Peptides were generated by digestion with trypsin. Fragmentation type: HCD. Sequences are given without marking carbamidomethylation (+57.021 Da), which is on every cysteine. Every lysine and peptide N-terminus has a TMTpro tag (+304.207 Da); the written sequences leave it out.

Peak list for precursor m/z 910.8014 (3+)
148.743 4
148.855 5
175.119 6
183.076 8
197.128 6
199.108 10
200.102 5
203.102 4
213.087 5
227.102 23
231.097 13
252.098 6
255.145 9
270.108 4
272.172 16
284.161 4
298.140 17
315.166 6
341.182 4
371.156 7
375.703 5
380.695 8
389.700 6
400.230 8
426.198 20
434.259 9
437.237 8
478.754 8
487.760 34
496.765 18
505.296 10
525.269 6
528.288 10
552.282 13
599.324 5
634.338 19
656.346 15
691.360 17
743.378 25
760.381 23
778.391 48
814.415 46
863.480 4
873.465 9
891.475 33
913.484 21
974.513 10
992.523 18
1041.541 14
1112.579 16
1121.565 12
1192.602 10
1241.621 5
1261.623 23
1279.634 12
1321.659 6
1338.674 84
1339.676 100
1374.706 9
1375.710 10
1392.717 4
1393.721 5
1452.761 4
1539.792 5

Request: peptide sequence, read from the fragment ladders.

Precursor m/z 910.8014 at 3+ works out to 2729.382 Da neutral mass.

y ladder as read from the C-terminus, with water plus a proton (19.018) as the base:
y1 175.119: +156.101 = R
y2 272.172: +97.053 = P
y? 400.230: +128.058 = a gap, perhaps Q, or A + G
y? 528.288: +128.058 = a gap, perhaps Q, or A + G
y? 599.324: +71.036 = A
y? 656.346: +57.022 = G
y? 743.378: +87.032 = S
y? 814.415: +71.037 = A
y? 913.484: +99.069 = V
y? 1041.541: +128.057 = Q
y? 1112.579: +71.038 = A
y? 1241.621: +129.042 = E
y? 1338.674: +97.053 = P
From the end of the y ladder to the whole peptide (MH+): 1391.72 = an unresolved gap

The b ladder begins at 1.007 (a proton) and is read from the N-terminus:
b1 434.259: +433.252 = E with the terminal +304.21
b2 505.296: +71.037 = A
b3 634.338: +129.042 = E
b4 691.360: +57.022 = G
b5 778.391: +87.031 = S
b6 891.475: +113.084 = L/I
b7 992.523: +101.048 = T
b8 1121.565: +129.042 = E
b9 1192.602: +71.037 = A
b10 1279.634: +87.032 = S
b11 1392.717: +113.083 = L/I

From these steps alone: EAEGSLTEASLPEAQVASGA{128.058}{128.058}PR. Any L could be I.

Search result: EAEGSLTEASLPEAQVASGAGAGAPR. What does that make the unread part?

128.058: GA, 128.059 by calculation
128.058: GA, 128.059 by calculation
Whole peptide: calculated 2729.379 Da, measured 2729.382.

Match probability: 99%
Peak assignments: [(175.119, "y1"), (272.172, "y2"), (400.230, "y4"), (528.288, "y6"), (599.324, "y7"), (656.346, "y8"), (743.378, "y9"), (814.415, "y10"), (913.484, "y11"), (1041.541, "y12"), (1112.579, "y13"), (1241.621, "y14"), (1338.674, "y15"), (434.259, "b1"), (505.296, "b2"), (634.338, "b3"), (691.360, "b4"), (778.391, "b5"), (891.475, "b6"), (992.523, "b7"), (1121.565, "b8"), (1192.602, "b9"), (1279.634, "b10"), (1392.717, "b11"), (255.145, "y2-NH3"), (1321.659, "y15-NH3"), (760.381, "b5-H2O"), (873.465, "b6-H2O"), (974.513, "b7-H2O"), (1261.623, "b10-H2O"), (1374.706, "b11-H2O"), (863.480, "a6"), (199.108, "internal PE-CO"), (200.102, "internal AQ"), (203.102, "internal TE-CO"), (213.087, "internal TE-H2O"), (227.102, "internal PE"), (231.097, "internal TE"), (298.140, "internal PEA"), (315.166, "internal VASG"), (426.198, "internal PEAQ"), (525.269, "internal PEAQV"), (1339.676, "y15 iso1"), (1375.710, "b11-H2O iso1"), (1393.721, "b11 iso1")]